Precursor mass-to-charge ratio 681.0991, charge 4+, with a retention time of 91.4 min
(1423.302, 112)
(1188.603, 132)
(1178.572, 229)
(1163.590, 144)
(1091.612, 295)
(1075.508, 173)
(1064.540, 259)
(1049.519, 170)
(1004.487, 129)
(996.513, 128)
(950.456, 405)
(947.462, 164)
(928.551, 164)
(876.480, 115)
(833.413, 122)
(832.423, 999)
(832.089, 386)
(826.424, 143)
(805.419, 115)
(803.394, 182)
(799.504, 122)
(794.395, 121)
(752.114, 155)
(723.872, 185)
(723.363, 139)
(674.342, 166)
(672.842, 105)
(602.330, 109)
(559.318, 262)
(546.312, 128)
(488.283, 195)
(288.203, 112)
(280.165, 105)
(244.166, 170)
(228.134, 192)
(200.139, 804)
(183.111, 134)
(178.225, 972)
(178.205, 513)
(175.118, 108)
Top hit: NLPYK[GG]VTQDELKEVFEDAAEIR, probability 0.65 / NLPYKVTQDELK[GG]EVFEDAAEIR, probability 0.35
Source protein: Nucleolin (NCL, P19338)
Neutral mass: 2720.367 Da
Annotation, assuming the first:
(1423.302, 112) ?
(1188.603, 132) ?
(1178.572, 229) y10
(1163.590, 144) ?
(1091.612, 295) ?
(1075.508, 173) ?
(1064.540, 259) ?
(1049.519, 170) y9
(1004.487, 129) ?
(996.513, 128) y17++
(950.456, 405) y8
(947.462, 164) ?
(928.551, 164) ?
(876.480, 115) ?
(833.413, 122) ?
(832.423, 999) y14++
(832.089, 386) y20+++
(826.424, 143) ?
(805.419, 115) ?
(803.394, 182) y7
(799.504, 122) ?
(794.395, 121) ?
(752.114, 155) ?
(723.872, 185) ?
(723.363, 139) ?
(674.342, 166) y6
(672.842, 105) ?
(602.330, 109) internal PYK[GG]V
(559.318, 262) y5
(546.312, 128) ?
(488.283, 195) y4
(288.203, 112) y2
(280.165, 105) y5++
(244.166, 170) ?
(228.134, 192) b2
(200.139, 804) a2
(183.111, 134) ?
(178.225, 972) ?
(178.205, 513) ?
(175.118, 108) y1

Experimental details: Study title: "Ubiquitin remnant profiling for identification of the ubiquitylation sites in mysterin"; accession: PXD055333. Source species: Homo sapiens. Experimental condition: strain: HEK293T; material: cells; genotype: mysterin RING finger and RZ finger mutant (H4014N/H4509A) overexpression; extract: K-ε-GG ubiquitin remnant peptide enrichment. The protein sample was treated with trypsin for digestion. How were the spectra acquired? On Orbitrap Fusion Lumos, using HCD.